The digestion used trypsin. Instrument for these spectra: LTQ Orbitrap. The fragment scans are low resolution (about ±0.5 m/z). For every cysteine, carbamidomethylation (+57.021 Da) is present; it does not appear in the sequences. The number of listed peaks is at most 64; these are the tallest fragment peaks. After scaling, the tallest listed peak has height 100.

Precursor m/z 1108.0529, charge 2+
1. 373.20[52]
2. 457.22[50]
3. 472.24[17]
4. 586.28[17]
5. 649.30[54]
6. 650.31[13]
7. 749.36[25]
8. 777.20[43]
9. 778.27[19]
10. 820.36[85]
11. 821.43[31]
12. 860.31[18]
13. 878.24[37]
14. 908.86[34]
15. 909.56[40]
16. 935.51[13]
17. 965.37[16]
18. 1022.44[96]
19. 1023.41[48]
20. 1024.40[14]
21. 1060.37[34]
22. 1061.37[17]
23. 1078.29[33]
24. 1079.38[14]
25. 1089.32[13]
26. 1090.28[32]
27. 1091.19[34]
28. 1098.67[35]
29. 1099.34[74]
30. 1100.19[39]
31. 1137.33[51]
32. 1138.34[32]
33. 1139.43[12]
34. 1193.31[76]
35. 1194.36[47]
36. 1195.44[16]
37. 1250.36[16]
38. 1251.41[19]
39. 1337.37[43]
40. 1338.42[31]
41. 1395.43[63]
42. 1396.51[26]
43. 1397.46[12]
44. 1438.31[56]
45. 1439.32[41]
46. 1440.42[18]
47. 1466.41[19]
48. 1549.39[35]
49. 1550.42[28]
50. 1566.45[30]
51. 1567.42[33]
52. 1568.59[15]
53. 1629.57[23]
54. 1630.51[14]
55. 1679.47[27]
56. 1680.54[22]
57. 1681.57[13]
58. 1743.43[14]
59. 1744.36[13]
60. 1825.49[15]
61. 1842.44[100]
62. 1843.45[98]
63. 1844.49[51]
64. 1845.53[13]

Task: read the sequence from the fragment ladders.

Charge 2+ and m/z 1108.0529 put the neutral mass of the precursor at 2214.091 Da.

y-ion series, C-terminus onward, starting at 19.018 (water plus a proton):
y? 373.20: +354.18 = a gap that this step does not resolve
y? 472.24: +99.04 = V
y? 586.28: +114.04 = N
y? 820.36: +234.08 = a gap that fits A + Y, or F + S, or H + P, or M(+15.99) + S (order open)
y? 935.51: +115.15 = D
y? 1022.44: +86.93 = S
y? 1137.33: +114.89 = D
y? 1250.36: +113.03 = L/I
y? 1337.37: +87.01 = S
y? 1438.31: +100.94 = T
y? 1566.45: +128.14 = K/Q
y? 1679.47: +113.02 = L/I
From the last y ion to the intact peptide (MH+): 535.63 = a gap that this step does not resolve

b series read N-terminus first; origin at a proton (1.007):
b? 649.30: +648.29 = a gap that this step does not resolve
b? 777.20: +127.90 = K/Q
b? 878.24: +101.04 = T
b? 965.37: +87.13 = S
b? 1078.29: +112.92 = L/I
b? 1193.31: +115.02 = D
b? 1395.43: +202.12 = a gap that fits A + M, or D + S, or T + T (order open)
b? 1466.41: +70.98 = A
b? 1629.57: +163.16 = Y
b? 1743.43: +113.86 = N

Together the steps give [535.63]L(K/Q)TSLDSDAYNV[354.18], with each open stretch written as its mass. Leu and Ile weigh the same, so both are written L.

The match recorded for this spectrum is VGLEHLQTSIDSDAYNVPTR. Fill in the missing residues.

535.63 Da is VGLEH, whose residues add up to 535.275.
354.18 Da is PTR, whose residues add up to 354.202.
Calculated mass 2214.092 Da; observed 2214.091 Da.

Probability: 99%
Interpreted peaks: y3 +PTR (373.20) | y4 +V (472.24) | y5 +N (586.28) | y7 +AY (820.36) | y8 +D (935.51) | y9 +S (1022.44) | y10 +D (1137.33) | y11 +I (1250.36) | y12 +S (1337.37) | y13 +T (1438.31) | y14 +Q (1566.45) | y15 +L (1679.47) | y16++ +H (908.86) | b6 (649.30) | b7 +Q (777.20) | b8 +T (878.24) | b9 +S (965.37) | b10 +I (1078.29) | b11 +D (1193.31) | b13 +SD (1395.43) | b14 +A (1466.41) | b15 +Y (1629.57) | b16 +N (1743.43) | b8-H2O (860.31) | b10-H2O (1060.37) | y6 or a7 (749.36) | prec-H2O++ (1098.67) | b6 isotope (650.31) | b7 isotope (778.27) | y7 isotope (821.43) | y9 isotope (1023.41) | b10 isotope (1079.38) | y10 isotope (1138.34) | b11 isotope (1194.36) | y12 isotope (1338.42) | b13 isotope (1396.51) | y13 isotope (1439.32) | y14 isotope (1567.42) | b15 isotope (1630.51) | y15 isotope (1680.54) | b16 isotope (1744.36)